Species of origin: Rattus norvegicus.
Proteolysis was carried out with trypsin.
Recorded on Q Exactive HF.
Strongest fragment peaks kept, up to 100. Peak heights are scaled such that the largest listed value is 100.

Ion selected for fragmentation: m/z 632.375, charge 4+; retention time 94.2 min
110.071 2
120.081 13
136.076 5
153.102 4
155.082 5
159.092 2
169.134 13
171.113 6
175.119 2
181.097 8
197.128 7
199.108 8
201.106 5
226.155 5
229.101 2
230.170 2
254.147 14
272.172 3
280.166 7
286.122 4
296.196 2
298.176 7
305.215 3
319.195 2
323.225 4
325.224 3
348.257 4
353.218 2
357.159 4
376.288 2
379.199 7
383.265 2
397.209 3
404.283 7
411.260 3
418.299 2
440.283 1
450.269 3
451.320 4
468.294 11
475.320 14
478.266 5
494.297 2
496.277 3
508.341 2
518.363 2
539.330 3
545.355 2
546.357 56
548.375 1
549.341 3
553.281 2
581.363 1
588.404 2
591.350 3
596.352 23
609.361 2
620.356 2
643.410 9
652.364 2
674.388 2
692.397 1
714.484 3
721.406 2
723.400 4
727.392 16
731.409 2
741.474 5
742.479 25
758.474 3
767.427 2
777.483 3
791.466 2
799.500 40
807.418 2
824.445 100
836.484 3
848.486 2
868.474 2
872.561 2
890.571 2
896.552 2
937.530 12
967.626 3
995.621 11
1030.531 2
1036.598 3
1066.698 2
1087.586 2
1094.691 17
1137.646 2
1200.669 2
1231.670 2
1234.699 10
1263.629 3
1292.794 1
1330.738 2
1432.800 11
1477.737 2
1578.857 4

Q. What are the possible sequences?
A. [TMTpro]-VAAPVGPVVPTPTVLPMGAPVPR
Probability correct: 99%
Other candidates: none

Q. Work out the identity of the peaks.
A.
int. GP: 155.082
int. PV-CO: 169.134
int. PT-CO: 171.113
y1: 175.119
int. PT-H2O: 181.097
int. PV: 197.128
int. PT: 199.108
int. PM-CO: 201.106
int. PM: 229.101
y2: 272.172
int. VPT-H2O: 280.166
int. PMG: 286.122
int. PVV: 296.196
int. VPT: 298.176
tag ion: 305.215
int. VGPV: 353.218
int. PMGA: 357.159
a1: 376.288
int. PTPT: 397.209
b1: 404.283
int. PTVL: 411.260
int. PVGPV: 450.269
y4: 468.294
b2: 475.320
int. PVVPT: 494.297
int. PTPTV: 496.277
a3: 518.363
y5: 539.330
b3: 546.357
int. PVGPVV: 549.341
int. PMGAPV: 553.281
int. PVVPTP: 591.350
y6: 596.352
int. PTPTVL: 609.361
b4: 643.410
a5: 714.484
y7: 727.392
b5: 742.479
b6: 799.500
y8-NH3: 807.418
y8: 824.445
b7: 896.552
y9: 937.530
a8: 967.626
b8: 995.621
y10: 1036.598
a9: 1066.698
b9: 1094.691
y11: 1137.646
y12: 1234.699
b11: 1292.794
y14: 1432.800

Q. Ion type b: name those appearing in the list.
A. b1, b2, b3, b4, b5, b6, b7, b8, b9 and b11.